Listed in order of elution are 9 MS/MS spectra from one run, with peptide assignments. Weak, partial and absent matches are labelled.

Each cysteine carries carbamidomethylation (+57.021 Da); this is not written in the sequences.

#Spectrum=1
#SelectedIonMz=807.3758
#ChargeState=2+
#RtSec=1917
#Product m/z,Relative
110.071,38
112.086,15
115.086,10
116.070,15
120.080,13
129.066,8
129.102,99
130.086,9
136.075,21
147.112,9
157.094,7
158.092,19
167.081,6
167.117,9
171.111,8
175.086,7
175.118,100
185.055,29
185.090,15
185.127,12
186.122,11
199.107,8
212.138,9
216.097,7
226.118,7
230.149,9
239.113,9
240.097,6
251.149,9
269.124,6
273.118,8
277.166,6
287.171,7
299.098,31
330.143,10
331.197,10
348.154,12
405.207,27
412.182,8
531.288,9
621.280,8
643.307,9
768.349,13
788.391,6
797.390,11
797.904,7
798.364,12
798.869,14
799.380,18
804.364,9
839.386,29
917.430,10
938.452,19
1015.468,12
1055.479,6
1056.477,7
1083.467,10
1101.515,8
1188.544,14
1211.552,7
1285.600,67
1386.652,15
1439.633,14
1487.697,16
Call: SN[Ammonia-loss]NLEREQEQLDR (tentative, 60%) / SNN[Ammonia-loss]LEREQEQLDR (doubtful, 15%) / anything else (doubtful, 25%)
Fragment assignments (first sequence): [(112.086, "immonium R-NH3"), (158.092, "y_1-NH3"), (175.118, "y_1"), (185.055, "b_2"), (273.118, "y_2-NH3"), (299.098, "b_3"), (412.182, "b_4"), (531.288, "y_4"), (643.307, "y_5-NH3"), (788.391, "y_6"), (798.869, "parent-NH3 2+"), (917.430, "y_7"), (1055.479, "a_9"), (1056.477, "a_9 isotope"), (1083.467, "b_9"), (1439.633, "b_12")]

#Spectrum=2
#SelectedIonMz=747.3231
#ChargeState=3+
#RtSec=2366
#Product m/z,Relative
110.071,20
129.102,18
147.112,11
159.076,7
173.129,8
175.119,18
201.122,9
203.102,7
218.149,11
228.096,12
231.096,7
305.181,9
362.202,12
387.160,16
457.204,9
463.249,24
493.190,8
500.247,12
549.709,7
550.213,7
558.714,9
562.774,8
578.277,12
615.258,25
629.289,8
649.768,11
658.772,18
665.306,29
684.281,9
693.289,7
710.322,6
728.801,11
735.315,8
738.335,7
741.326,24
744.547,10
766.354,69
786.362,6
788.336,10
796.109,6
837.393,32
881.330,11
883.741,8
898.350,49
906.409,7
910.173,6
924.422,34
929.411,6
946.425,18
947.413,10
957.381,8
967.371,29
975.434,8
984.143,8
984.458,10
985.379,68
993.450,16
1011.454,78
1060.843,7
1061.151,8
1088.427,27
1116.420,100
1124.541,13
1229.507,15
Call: RDDIED[Dehydrated]GDSMISSATSDTGSAK (tentative, 45%) / RDDIEDGD[Dehydrated]SMISSATSDTGSAK (tentative, 45%) / anything else (doubtful, 10%)
Fragment assignments (first sequence): [(129.102, "y_1-H2O"), (147.112, "y_1"), (159.076, "SA internal"), (201.122, "y_2-NH3"), (218.149, "y_2"), (305.181, "y_3"), (362.202, "y_4"), (387.160, "b_3"), (463.249, "y_5"), (493.190, "b_9 2+"), (500.247, "b_4"), (549.709, "b_10-H2O 2+"), (550.213, "b_10-H2O 2+ isotope"), (558.714, "b_10 2+"), (562.774, "y_12 2+"), (578.277, "y_6"), (615.258, "b_11 2+"), (629.289, "b_5"), (649.768, "b_12-H2O 2+"), (658.772, "b_12 2+"), (665.306, "y_7"), (693.289, "b_13-H2O 2+"), (728.801, "b_14-H2O 2+"), (741.326, "parent-H2O 3+"), (766.354, "y_8"), (788.336, "b_15 2+"), (837.393, "y_9"), (881.330, "b_8-NH3"), (898.350, "b_8"), (906.409, "y_10-H2O"), (924.422, "y_10"), (957.381, "a_9"), (967.371, "b_9-H2O"), (985.379, "b_9"), (993.450, "y_11-H2O"), (1011.454, "y_11"), (1088.427, "a_10"), (1116.420, "b_10"), (1124.541, "y_12"), (1229.507, "b_11")]

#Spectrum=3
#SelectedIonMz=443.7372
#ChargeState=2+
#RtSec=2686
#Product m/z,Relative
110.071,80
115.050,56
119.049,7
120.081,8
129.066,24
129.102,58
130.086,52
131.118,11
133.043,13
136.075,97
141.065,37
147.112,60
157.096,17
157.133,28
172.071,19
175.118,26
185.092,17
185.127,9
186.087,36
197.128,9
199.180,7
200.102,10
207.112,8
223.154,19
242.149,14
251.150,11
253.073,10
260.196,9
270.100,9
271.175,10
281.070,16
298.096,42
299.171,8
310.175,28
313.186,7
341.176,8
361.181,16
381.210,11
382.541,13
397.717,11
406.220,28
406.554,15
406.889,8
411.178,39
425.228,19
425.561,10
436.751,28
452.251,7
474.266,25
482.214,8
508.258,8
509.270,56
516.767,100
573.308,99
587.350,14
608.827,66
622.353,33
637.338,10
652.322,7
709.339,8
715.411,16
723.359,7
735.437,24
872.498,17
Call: [Carbamyl]-QQLLADR (tentative, 40%) / ANLNALDR (doubtful, 5%) / anything else (tentative, 55%)
Fragment assignments (first sequence): [(172.071, "b_1"), (175.118, "y_1"), (361.181, "y_3"), (474.266, "y_4"), (509.270, "b_4-NH3"), (587.350, "y_5"), (715.411, "y_6")]

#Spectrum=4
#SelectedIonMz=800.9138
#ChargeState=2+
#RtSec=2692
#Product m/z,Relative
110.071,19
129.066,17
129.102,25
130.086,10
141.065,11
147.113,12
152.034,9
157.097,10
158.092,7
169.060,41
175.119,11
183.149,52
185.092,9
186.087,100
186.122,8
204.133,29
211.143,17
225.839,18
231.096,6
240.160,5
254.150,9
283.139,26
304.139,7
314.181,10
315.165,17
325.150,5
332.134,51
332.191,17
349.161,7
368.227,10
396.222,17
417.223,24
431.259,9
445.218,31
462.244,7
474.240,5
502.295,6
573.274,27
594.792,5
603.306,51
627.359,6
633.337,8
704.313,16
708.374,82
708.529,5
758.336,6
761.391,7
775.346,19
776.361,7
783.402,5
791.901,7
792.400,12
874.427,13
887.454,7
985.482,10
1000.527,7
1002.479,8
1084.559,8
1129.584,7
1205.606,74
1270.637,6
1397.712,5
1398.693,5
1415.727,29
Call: GQPLPD[Dehydrated]HLQMAVQGK (fairly confident, 85%) / anything else (doubtful, 15%)
Mods: dehydration on D6
Monoisotopic mass: 1599.8191 Da
Intensity explained: 75%
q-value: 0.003
Fragment assignments: [(110.071, "immonium H"), (129.102, "y_1-H2O"), (130.086, "y_1-NH3"), (147.113, "y_1"), (158.092, "a_2"), (169.060, "b_2-NH3"), (183.149, "PL-CO internal"), (186.087, "b_2"), (186.122, "y_2-H2O"), (204.133, "y_2"), (211.143, "PL internal"), (283.139, "b_3"), (314.181, "y_3-H2O"), (315.165, "y_3-NH3"), (332.134, "PD[Dehydrated]H internal"), (332.191, "y_3"), (368.227, "a_4"), (396.222, "b_4"), (431.259, "y_4"), (445.218, "LPD[Dehydrated]H internal"), (502.295, "y_5"), (573.274, "PD[Dehydrated]HLQ internal"), (594.792, "y_11-NH3 2+"), (603.306, "y_11 2+"), (633.337, "y_6"), (704.313, "PD[Dehydrated]HLQM internal"), (708.374, "y_13 2+"), (761.391, "y_7"), (791.901, "parent-H2O 2+"), (792.400, "parent-NH3 2+"), (1205.606, "y_11"), (1415.727, "y_13")]

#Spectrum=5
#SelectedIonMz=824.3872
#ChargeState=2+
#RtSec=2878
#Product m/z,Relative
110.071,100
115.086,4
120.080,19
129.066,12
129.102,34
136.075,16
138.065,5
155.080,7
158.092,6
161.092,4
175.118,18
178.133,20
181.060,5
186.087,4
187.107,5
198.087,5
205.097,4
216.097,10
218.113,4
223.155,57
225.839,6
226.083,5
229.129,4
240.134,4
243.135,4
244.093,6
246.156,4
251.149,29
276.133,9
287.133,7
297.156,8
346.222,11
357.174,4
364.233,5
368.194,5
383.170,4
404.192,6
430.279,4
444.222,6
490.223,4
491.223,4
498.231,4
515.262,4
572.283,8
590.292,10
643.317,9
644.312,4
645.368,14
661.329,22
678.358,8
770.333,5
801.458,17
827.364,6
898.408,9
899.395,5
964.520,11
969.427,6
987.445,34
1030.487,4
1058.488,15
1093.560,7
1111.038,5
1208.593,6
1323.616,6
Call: AGFQSVAPSGGAGASGGAGAA (confident, 99%)
Mods: none
Monoisotopic mass: 1646.7649 Da
Intensity explained: 28%
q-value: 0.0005
Fragment assignments: [(120.080, "immonium F"), (129.066, "b_2"), (161.092, "y_2"), (186.087, "GGA internal"), (198.087, "GAS-H2O internal"), (216.097, "GAS internal"), (218.113, "y_3"), (276.133, "b_3"), (287.133, "AGAS internal"), (404.192, "b_4"), (490.223, "y_7"), (491.223, "b_5"), (572.283, "b_6-H2O"), (590.292, "b_6"), (643.317, "b_7-H2O"), (661.329, "b_7"), (969.427, "y_14-H2O"), (987.445, "y_14"), (1030.487, "b_12"), (1058.488, "y_15")]

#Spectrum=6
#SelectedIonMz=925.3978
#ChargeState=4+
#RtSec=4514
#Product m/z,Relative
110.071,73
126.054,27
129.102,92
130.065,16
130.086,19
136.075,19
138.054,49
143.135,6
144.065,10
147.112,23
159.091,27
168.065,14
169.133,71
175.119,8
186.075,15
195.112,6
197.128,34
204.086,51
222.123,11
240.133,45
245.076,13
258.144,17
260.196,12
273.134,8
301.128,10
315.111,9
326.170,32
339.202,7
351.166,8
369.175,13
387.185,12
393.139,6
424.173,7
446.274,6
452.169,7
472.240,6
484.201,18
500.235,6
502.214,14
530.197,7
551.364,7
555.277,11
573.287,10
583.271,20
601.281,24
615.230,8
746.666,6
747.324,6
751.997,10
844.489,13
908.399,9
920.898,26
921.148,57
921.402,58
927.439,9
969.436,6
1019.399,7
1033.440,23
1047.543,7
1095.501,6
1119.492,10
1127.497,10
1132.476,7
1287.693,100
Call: EKEDVPVEM[Oxidation]SN[Deamidated]GEPGCHYFEQLHYNDMWLK (leaning, 75%) / EKEDVPVEMSN[Deamidated]GEPGCHYFEQLHYNDM[Oxidation]WLK (doubtful, 5%) / anything else (doubtful, 20%)
Fragment assignments (first sequence): [(110.071, "immonium H"), (129.102, "y_1-H2O"), (130.086, "y_1-NH3"), (136.075, "immonium Y"), (147.112, "y_1"), (159.091, "immonium W"), (240.133, "b_2-H2O"), (258.144, "b_2"), (260.196, "y_2"), (315.111, "PGC internal"), (326.170, "PVE internal"), (369.175, "b_3-H2O"), (387.185, "b_3"), (393.139, "YND internal"), (446.274, "y_3"), (452.169, "PGCH internal"), (472.240, "KEDV internal"), (484.201, "b_4-H2O"), (502.214, "b_4"), (530.197, "HYND internal"), (573.287, "a_5"), (583.271, "b_5-H2O"), (601.281, "b_5"), (615.230, "PGCHY internal"), (746.666, "y_17 3+"), (920.898, "parent-H2O 4+"), (921.148, "parent-NH3 4+"), (921.402, "parent-NH3 4+ isotope"), (969.436, "y_7"), (1033.440, "y_25 3+"), (1119.492, "y_17 2+")]

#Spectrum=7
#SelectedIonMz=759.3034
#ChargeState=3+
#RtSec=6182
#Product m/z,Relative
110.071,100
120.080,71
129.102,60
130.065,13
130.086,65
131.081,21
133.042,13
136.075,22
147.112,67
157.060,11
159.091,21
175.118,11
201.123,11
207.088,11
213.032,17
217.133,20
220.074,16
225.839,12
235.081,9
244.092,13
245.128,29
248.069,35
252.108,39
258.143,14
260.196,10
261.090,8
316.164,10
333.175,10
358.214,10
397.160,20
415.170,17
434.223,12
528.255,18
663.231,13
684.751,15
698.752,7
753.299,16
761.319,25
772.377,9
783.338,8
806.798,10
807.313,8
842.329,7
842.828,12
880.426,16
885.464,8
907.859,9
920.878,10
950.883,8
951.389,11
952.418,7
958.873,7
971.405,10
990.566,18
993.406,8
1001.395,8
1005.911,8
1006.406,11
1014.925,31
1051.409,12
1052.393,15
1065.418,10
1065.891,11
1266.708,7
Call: SCSTFEQWFNAPFAMTGEK with a calcium ion in place of two protons (+37.947 Da) (unlocalised) (tentative, 40%) / anything else (tentative, 60%)
Fragment assignments: [(120.080, "immonium F"), (129.102, "y_1-H2O"), (130.086, "y_1-NH3"), (133.042, "immonium C(cam)"), (147.112, "y_1"), (159.091, "immonium W"), (220.074, "a_2"), (248.069, "b_2"), (258.143, "y_2-H2O"), (316.164, "APF internal"), (333.175, "y_3"), (434.223, "y_4"), (753.299, "parent-H2O 3+"), (880.426, "y_8"), (920.878, "y_15 2+"), (971.405, "y_16 2+"), (1005.911, "y_17-H2O 2+"), (1006.406, "y_17-NH3 2+"), (1014.925, "y_17 2+")]

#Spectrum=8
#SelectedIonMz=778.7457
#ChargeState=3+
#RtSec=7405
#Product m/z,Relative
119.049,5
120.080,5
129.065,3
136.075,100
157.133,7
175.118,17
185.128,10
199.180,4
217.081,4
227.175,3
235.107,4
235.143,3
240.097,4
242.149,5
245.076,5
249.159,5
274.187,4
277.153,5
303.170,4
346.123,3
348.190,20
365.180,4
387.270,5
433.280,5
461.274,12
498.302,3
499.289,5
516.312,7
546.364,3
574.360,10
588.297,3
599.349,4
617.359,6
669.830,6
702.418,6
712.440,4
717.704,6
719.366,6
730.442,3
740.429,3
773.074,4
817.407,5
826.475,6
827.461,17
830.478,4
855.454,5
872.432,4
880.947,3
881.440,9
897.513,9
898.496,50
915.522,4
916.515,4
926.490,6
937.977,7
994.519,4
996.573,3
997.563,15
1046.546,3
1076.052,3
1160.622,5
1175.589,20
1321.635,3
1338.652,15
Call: none found

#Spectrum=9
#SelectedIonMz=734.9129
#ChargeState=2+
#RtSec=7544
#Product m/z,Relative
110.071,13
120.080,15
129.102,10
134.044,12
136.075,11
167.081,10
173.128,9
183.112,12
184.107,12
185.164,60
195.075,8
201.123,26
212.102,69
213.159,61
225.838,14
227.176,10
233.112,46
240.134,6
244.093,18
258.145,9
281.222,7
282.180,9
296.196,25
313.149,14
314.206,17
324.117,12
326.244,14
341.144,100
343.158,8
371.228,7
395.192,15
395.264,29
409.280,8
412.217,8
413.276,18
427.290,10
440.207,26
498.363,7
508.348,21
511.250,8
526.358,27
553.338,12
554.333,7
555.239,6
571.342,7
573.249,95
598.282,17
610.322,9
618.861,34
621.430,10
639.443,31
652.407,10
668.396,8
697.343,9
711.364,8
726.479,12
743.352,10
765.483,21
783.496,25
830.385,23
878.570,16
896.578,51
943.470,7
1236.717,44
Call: LVLSLLSGLPNEVD (confident, 99%)
Mods: none
Monoisotopic mass: 1467.8185 Da
Intensity explained: 76%
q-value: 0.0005
Fragment assignments: [(134.044, "y_1"), (173.128, "LS-CO internal"), (183.112, "LS-H2O internal"), (184.107, "PN-CO internal"), (185.164, "a_2"), (201.123, "LS internal"), (212.102, "PN internal"), (213.159, "b_2"), (227.176, "LL internal"), (233.112, "y_2"), (240.134, "LSG-H2O internal"), (244.093, "NE internal"), (258.145, "LSG internal"), (296.196, "LSL-H2O internal"), (314.206, "LSL internal"), (326.244, "b_3"), (341.144, "PNE internal"), (343.158, "NEV internal"), (371.228, "LLSG internal"), (395.264, "b_4-H2O"), (413.276, "b_4"), (427.290, "LSLL internal"), (498.363, "a_5"), (508.348, "b_5-H2O"), (526.358, "b_5"), (555.239, "y_5-H2O"), (573.249, "y_5"), (621.430, "b_6-H2O"), (639.443, "b_6"), (726.479, "b_7"), (743.352, "y_7"), (765.483, "b_8-H2O"), (783.496, "b_8"), (830.385, "y_8"), (878.570, "b_9-H2O"), (896.578, "b_9"), (943.470, "y_9"), (1236.717, "b_12")]

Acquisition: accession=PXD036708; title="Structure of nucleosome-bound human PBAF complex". The specimen is from Homo sapiens. Conditions of this sample: strain: Expi293F; material: purified recombinant PBAF complex bound to acetylated nucleosome; treatment: DSS cross-linking with ADP-BeF3. Digestion enzyme: trypsin. How were the spectra acquired? On Q Exactive, using HCD.